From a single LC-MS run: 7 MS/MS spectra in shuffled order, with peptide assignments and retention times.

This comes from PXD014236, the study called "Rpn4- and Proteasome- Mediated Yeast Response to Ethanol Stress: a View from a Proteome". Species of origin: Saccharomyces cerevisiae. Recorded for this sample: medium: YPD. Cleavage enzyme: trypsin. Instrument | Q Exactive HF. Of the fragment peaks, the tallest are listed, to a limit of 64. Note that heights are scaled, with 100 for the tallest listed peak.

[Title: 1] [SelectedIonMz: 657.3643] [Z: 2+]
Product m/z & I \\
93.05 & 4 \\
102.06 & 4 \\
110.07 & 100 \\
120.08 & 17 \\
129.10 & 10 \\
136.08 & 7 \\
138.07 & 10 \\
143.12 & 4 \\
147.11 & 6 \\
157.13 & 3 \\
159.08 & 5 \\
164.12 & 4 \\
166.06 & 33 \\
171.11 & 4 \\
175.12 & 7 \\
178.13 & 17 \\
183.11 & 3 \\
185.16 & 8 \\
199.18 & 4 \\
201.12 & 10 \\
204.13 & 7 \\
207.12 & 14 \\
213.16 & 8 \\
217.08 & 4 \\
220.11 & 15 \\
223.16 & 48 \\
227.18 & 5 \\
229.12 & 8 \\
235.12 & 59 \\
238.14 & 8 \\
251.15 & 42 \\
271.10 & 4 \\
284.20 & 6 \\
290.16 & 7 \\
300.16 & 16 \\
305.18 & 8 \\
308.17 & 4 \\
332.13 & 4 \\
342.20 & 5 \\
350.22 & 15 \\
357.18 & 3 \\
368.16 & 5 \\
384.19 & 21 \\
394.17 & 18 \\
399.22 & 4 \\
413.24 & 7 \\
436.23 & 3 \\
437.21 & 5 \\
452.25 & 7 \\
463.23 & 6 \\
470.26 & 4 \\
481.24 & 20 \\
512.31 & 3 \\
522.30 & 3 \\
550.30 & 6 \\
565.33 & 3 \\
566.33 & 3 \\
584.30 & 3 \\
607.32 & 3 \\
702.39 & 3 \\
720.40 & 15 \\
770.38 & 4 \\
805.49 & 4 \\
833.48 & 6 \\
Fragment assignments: 110.07 (Imm-H), 235.12 (int(PH)), 223.16 (a2), 251.15 (b2), 384.19 (y3), 481.24 (y4), 300.16 (int(LGE)), 720.40 (b7), 207.12 (int(PH-CO)), 229.12 (y2-H2O), 290.16 (b3-H2O), 413.24 (int(LGEL)), 550.30 (b5), 284.20 (int(LLG)), 463.23 (y4-H2O), 833.48 (b8), 437.21 (b4), 227.18 (int(LL)), 308.17 (b3), 171.11 (int(LG)), 143.12 (int(LG-CO)), 805.49 (a8), 199.18 (int(LL-CO)), 102.06 (Imm-E), 702.39 (b7-H2O), 522.30 (a5)
Best candidate: HLGELLGIPHDL
Probability correct: 99%
Runners-up: -
Retention time: 76.2 min

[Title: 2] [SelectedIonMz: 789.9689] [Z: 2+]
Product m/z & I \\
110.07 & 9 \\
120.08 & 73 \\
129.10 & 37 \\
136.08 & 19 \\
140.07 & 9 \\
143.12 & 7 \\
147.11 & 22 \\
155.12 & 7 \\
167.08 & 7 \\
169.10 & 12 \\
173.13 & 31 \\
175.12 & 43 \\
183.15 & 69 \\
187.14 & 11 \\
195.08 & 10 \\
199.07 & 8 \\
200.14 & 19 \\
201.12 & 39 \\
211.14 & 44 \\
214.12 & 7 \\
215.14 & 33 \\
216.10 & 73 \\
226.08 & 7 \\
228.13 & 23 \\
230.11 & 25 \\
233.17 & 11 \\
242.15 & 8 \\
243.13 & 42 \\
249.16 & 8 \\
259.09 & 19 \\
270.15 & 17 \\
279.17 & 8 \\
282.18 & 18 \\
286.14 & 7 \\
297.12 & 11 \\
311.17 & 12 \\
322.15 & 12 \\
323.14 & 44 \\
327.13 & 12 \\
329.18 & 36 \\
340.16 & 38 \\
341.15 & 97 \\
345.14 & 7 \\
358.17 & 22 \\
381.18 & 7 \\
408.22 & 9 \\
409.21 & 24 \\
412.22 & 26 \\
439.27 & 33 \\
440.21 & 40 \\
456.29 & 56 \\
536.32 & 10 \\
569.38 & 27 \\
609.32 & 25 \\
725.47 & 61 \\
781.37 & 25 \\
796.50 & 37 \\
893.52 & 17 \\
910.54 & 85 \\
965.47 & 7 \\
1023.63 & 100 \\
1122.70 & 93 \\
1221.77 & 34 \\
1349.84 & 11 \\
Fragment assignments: 1023.63 (y10), 341.15 (b3-NH3), 1122.70 (y11), 910.54 (y9), 183.15 (int(LP-CO)), 725.47 (y7), 456.29 (y4), 211.14 (int(LP)), 175.12 (y1), 440.21 (b4-NH3), 340.16 (b3-H2O), 796.50 (y8), 329.18 (int(TQV)), 1221.77 (y12), 439.27 (y4-NH3), 569.38 (y5), 230.11 (b2), 228.13 (int(QV)), 358.17 (b3), 200.14 (int(QV-CO)), 282.18 (int(LPA)), 893.52 (y9-NH3), 311.17 (int(TQV-H2O)), 169.10 (int(PA))
Best candidate: QTQVVINAGVLPALR
Probability correct: 99%
Runners-up: -
Retention time: 78.6 min

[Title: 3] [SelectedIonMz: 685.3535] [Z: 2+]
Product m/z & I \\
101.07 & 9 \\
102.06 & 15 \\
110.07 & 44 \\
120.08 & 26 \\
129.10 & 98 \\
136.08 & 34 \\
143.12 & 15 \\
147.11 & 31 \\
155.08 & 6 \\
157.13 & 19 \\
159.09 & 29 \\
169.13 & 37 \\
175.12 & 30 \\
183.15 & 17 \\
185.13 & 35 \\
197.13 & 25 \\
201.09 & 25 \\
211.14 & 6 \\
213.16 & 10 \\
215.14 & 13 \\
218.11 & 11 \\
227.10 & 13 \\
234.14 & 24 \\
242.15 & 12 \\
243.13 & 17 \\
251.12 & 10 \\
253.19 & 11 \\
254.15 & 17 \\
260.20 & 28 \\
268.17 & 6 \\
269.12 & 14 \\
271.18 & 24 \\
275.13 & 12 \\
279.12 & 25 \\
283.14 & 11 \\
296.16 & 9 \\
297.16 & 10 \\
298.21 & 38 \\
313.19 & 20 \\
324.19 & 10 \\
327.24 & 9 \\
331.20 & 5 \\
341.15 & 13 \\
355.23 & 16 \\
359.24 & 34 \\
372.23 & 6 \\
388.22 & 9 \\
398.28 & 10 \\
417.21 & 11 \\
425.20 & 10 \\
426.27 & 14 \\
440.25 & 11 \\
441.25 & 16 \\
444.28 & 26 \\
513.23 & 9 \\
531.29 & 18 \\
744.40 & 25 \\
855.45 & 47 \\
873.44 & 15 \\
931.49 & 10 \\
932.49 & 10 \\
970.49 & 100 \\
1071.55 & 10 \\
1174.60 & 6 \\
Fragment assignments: 970.49 (y9), 359.24 (y3), 175.12 (y1), 744.40 (y7), 271.18 (y2-NH3), 531.29 (y5), 873.44 (y8), 102.06 (Imm-E), 341.15 (int(PEN)), 1071.55 (y10), 101.07 (a2)
Best candidate: AGGLTPENVGDALR
Probability correct: 99%
Runners-up: -
Retention time: 60.1 min

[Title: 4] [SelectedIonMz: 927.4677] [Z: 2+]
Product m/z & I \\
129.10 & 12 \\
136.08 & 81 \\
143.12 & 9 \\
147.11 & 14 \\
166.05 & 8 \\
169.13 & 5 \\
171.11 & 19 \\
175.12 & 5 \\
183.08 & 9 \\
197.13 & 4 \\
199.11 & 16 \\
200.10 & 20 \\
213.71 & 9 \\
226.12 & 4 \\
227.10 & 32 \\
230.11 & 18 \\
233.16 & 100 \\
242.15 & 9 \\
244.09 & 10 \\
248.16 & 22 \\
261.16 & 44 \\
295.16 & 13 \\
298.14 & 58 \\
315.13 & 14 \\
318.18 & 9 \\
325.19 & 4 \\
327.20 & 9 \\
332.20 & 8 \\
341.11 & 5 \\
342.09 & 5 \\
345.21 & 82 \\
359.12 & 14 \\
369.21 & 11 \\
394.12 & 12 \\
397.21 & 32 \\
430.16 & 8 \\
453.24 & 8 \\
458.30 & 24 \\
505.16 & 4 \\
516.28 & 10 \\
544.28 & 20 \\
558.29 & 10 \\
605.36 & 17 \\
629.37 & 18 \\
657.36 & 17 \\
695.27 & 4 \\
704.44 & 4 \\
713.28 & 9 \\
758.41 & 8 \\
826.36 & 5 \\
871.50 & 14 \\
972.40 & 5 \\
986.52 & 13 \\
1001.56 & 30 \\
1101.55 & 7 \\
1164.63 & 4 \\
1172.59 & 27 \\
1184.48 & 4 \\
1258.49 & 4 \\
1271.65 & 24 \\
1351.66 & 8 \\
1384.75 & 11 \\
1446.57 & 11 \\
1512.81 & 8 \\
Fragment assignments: 233.16 (a2), 345.21 (y3), 136.08 (Imm-Y), 298.14 (int(PEA)), 261.16 (b2), 227.10 (int(PE)), 397.21 (int(PEAV)), 1001.56 (y9), 458.30 (y4), 248.16 (y2), 200.10 (int(AQ)), 544.28 (int(PEAVF)), 171.11 (int(AV)), 605.36 (y5), 657.36 (int(PEAVFL)), 199.11 (int(PT)), 359.12 (int(QDD)), 147.11 (y1), 315.13 (int(AQD)), 129.10 (y1-H2O), 394.12 (int(DDY)), 244.09 (int(QD)), 327.20 (y3-H2O), 318.18 (int(AVF)), 143.12 (int(AV-CO)), 430.16 (int(AQDD)), 332.20 (b3), 1164.63 (y10), 704.44 (y6)
Best candidate: FIAQDDYPEAVFLPTK
Probability correct: 99%
Runners-up: -
Retention time: 87.8 min

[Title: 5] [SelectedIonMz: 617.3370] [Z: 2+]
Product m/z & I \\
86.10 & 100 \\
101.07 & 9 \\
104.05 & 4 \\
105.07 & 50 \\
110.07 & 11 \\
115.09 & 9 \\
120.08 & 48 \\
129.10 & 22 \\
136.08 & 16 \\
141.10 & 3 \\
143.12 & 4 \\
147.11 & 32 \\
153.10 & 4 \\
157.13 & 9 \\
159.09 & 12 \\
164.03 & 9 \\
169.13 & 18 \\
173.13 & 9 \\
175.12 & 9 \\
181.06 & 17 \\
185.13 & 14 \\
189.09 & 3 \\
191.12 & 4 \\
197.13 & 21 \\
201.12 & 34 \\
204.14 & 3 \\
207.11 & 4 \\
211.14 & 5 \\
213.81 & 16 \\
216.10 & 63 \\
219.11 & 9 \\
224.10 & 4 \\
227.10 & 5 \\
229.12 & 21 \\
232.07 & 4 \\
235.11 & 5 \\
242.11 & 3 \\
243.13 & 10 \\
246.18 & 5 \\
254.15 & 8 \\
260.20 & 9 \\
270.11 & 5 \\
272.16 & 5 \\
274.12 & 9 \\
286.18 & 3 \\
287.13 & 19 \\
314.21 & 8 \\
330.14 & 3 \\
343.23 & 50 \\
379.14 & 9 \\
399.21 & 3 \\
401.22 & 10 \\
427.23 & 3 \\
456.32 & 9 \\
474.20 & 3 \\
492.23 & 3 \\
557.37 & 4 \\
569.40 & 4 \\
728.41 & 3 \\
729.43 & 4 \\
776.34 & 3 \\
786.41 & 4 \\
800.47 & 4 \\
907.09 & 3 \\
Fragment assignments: 86.10 (Imm-L/I), 216.10 (b2), 343.23 (y3), 120.08 (Imm-F), 147.11 (y1), 129.10 (y1-H2O), 197.13 (int(PV)), 287.13 (b3), 169.13 (int(PV-CO)), 219.11 (int(AF)), 379.14 (int(FAC[Carbamidomethyl])), 274.12 (int(C[Carbamidomethyl]L)), 456.32 (y4), 101.07 (Imm-Q), 246.18 (y2), 211.14 (int(LP)), 270.11 (b3-NH3), 191.12 (int(AF-CO)), 232.07 (int(AC[Carbamidomethyl])), 800.47 (y7), 569.40 (y5), 729.43 (y6), 492.23 (int(FAC[Carbamidomethyl]L))
Best candidate: SQAFAC[Carbamidomethyl]LLPVK
Probability correct: 99%
Runners-up: -
Retention time: 72.8 min

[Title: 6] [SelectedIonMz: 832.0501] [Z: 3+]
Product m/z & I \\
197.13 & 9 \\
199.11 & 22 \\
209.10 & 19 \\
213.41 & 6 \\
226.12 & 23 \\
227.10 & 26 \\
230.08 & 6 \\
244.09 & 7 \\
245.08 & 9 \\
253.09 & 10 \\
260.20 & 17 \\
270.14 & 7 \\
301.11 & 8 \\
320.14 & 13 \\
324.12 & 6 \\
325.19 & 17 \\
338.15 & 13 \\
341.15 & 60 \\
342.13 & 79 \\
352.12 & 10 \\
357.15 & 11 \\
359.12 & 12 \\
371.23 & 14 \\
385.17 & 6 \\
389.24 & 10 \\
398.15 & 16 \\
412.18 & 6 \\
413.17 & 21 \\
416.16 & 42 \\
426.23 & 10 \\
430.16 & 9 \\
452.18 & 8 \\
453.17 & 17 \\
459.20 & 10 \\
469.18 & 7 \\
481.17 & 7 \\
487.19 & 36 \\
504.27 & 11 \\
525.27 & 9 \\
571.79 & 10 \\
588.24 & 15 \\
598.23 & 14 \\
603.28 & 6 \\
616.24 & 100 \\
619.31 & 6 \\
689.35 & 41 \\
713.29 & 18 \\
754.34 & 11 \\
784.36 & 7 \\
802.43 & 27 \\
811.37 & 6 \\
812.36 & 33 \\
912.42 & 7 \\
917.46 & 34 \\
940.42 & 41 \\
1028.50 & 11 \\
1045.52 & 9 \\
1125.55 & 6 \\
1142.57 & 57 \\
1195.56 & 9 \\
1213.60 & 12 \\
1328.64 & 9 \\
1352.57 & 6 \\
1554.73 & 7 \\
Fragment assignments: 616.24 (b5), 342.13 (int(PED)), 341.15 (int(PQD)), 1142.57 (y10), 416.16 (b3), 689.35 (y6), 940.42 (b8), 487.19 (b4), 917.46 (y8), 812.36 (b7), 802.43 (y7), 227.10 (int(EP)), 226.12 (int(QP)), 199.11 (int(EP-CO)), 413.17 (int(PEDA)), 209.10 (int(HA)), 713.29 (b6), 260.20 (y2), 325.19 (int(PVQ)), 453.17 (int(DHAE)), 398.15 (b3-H2O), 588.24 (a5), 598.23 (b5-H2O), 371.23 (y3-H2O), 320.14 (int(HAE-H2O)), 338.15 (int(HAE)), 1213.60 (y11), 359.12 (int(NDE)), 1028.50 (y9-NH3), 504.27 (y4), 357.15 (b6²⁺), 571.79 (y10²⁺), 459.20 (a4), 253.09 (int(DH)), 389.24 (y3), 245.08 (int(ED)), 430.16 (int(ANDE)), 1045.52 (y9), 525.27 (int(PQDIA)), 1328.64 (y12), 197.13 (int(PV)), 301.11 (int(AND)), 1554.73 (y14), 469.18 (b4-H2O), 784.36 (a7), 912.42 (a8), 244.09 (int(QD)), 412.18 (int(DAPQ)), 230.08 (int(ND)), 1352.57 (b12), 1125.55 (y10-NH3), 324.12 (int(PED-H2O))
Best candidate: YDHAEPVQPEDAPQDIANDELK
Probability correct: 99%
Runners-up: -
Retention time: 59.2 min

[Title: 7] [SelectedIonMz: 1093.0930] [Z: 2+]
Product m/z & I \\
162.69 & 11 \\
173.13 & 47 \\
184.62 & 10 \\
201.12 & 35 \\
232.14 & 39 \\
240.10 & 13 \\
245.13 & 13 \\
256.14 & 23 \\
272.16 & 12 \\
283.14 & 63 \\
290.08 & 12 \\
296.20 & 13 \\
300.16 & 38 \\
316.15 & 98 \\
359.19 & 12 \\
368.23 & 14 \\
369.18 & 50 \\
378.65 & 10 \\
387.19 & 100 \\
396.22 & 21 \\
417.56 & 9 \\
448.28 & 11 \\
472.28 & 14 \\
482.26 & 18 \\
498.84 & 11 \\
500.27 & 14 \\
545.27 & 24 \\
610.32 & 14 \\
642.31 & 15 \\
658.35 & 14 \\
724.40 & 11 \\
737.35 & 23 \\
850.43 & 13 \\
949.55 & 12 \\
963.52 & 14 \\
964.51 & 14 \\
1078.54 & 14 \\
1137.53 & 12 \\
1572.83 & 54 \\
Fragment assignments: 387.19 (b4), 316.15 (b3), 283.14 (int(PGQ)), 1572.83 (y14), 369.18 (b4-H2O), 173.13 (a2), 300.16 (int(IDA)), 201.12 (b2), 737.35 (y6), 396.22 (int(IPGQ)), 482.26 (b5-H2O), 1078.54 (y9), 964.51 (y8 iso1), 500.27 (b5), 610.32 (int(PGQIVD)), 963.52 (y8), 472.28 (a5), 850.43 (y7), 359.19 (a4), 290.08 (int(C[Carbamidomethyl]E)), 448.28 (y4)
Best candidate: SIDAIIPGQIVDLLC[Carbamidomethyl]ESITK
Probability correct: 99%
Runners-up: -
Retention time: 121.8 min